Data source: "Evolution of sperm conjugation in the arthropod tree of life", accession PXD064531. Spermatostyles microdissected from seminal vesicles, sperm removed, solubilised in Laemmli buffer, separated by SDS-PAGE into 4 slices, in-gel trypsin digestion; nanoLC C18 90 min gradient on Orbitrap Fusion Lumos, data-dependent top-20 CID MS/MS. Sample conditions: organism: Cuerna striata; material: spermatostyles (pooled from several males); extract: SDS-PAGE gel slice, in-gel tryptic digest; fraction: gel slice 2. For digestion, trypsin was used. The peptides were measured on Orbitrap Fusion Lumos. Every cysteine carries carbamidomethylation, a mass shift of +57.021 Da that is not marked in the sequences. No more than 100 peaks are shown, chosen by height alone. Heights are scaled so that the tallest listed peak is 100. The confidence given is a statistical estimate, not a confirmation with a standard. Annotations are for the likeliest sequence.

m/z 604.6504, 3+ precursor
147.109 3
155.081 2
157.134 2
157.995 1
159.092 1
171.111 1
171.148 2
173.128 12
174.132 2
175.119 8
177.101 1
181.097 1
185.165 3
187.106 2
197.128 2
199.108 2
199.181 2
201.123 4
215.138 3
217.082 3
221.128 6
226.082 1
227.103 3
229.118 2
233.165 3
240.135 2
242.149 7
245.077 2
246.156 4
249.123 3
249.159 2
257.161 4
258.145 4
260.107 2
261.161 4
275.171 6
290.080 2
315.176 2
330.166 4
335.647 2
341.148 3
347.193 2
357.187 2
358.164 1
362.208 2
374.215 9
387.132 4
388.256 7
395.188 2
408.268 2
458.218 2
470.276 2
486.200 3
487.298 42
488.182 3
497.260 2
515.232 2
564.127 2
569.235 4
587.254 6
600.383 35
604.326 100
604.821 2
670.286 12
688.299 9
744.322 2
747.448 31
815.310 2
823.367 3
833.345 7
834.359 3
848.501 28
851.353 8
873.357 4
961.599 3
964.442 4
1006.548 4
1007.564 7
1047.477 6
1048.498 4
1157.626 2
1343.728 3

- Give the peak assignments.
  175.119 y1 | 246.156 y2 | 374.215 y3 | 487.298 y4 | 600.383 y5 | 747.448 y6 | 848.501 y7 | 199.108 b2 | 488.182 b4 | 587.254 b5 | 688.299 b6 | 851.353 b7 | 964.442 b8 | 357.187 y3-17 | 470.276 y4-17 | 181.097 b2-18 | 569.235 b5-18 | 670.286 b6-18 | 833.345 b7-18 | 1047.477 b9-18 | 171.111 a2 | 823.367 a7 | 173.128 int. VT-28 | 197.128 int. IT-18 | 201.123 int. VT | 215.138 int. IT | 221.128 int. TF-28 | 227.103 int. PE | 233.165 int. FL-28 | 242.149 int. IQ | 249.123 int. TF | 260.107 int. CV | 261.161 int. FL | 290.080 int. EC | 362.208 int. ITF | 387.132 int. PEC | 486.200 int. PECV | 174.132 int. VT-28 isotope

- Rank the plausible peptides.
  - TPECVTYITFLIQAR (prob. 0.98)

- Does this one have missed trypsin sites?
  No missed sites.